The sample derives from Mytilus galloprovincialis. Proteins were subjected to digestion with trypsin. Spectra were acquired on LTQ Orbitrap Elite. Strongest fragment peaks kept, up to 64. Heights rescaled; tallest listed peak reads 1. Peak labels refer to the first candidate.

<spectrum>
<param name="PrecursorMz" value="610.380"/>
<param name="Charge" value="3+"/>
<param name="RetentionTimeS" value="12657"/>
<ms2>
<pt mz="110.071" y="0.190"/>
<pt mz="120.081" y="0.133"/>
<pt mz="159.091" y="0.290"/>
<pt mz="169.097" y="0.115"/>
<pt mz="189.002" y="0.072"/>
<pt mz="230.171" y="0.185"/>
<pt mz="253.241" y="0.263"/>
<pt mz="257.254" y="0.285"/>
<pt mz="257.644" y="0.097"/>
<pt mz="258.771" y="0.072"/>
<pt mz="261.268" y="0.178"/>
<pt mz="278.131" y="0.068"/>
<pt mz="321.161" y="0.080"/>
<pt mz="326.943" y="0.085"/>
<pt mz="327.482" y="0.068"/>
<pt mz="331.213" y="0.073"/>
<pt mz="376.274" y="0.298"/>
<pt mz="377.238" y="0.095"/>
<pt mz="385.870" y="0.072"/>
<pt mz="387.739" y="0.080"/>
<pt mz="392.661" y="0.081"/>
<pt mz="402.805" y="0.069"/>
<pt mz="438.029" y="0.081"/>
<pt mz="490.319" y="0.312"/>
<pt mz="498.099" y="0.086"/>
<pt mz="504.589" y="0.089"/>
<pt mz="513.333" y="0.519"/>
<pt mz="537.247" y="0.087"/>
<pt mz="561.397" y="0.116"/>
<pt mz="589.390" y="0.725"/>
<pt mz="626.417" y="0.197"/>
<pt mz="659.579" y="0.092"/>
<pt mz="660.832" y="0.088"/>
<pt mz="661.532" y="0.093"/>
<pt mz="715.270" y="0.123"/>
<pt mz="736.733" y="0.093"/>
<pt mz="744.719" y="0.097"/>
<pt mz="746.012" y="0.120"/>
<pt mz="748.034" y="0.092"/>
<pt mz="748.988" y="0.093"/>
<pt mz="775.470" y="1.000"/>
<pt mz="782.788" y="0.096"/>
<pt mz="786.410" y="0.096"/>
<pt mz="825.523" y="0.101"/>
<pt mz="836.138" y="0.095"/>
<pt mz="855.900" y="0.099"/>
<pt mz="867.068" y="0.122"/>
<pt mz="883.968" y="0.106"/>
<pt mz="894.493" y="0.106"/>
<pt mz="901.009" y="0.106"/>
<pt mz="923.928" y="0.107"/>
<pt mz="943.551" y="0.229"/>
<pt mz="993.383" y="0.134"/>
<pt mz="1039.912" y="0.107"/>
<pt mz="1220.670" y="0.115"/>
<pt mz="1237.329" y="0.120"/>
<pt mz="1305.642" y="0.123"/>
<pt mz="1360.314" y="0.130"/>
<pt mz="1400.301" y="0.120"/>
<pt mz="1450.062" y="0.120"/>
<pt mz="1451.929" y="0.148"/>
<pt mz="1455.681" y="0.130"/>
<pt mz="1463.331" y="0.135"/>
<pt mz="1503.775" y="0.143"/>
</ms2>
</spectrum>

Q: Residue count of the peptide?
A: 11 residues in total.

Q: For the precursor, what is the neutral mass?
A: 1828.118 Da. Working: subtract the proton mass 1.00728 from the m/z, then multiply by 3.

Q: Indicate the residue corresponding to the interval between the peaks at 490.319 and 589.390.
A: Observed difference: 99.071. Matching residue: valine (V). Residue mass: 99.068.

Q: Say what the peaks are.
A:
- 376.274: y(1)+
- 513.333: y(2)+
- 626.417: y(3)+
- 377.238: b(1)+
- 490.319: b(2)+
- 589.390: b(3)+
- 775.470: b(4)+
- 943.551: b(6)+
- 561.397: a(3)+
- 169.097: int(PA)
- 110.071: imm. H
- 120.081: imm. F
- 159.091: imm. W
- 230.171: cleaved tag

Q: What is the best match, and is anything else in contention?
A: [TMT6plex]-FLVWPALFLHK[TMT6plex] (almost certain)

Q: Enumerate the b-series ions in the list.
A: b1, b2, b3, b4 and b6.

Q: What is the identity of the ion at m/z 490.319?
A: The ion b(2)+ accounts for m/z 490.319: the first 2 residues (FL), charge 1+.

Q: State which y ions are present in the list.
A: y1, y2 and y3.

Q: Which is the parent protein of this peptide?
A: Mitochondria-eating protein (MGAL_10B058981, A0A8B6HT72), residues 380 to 390.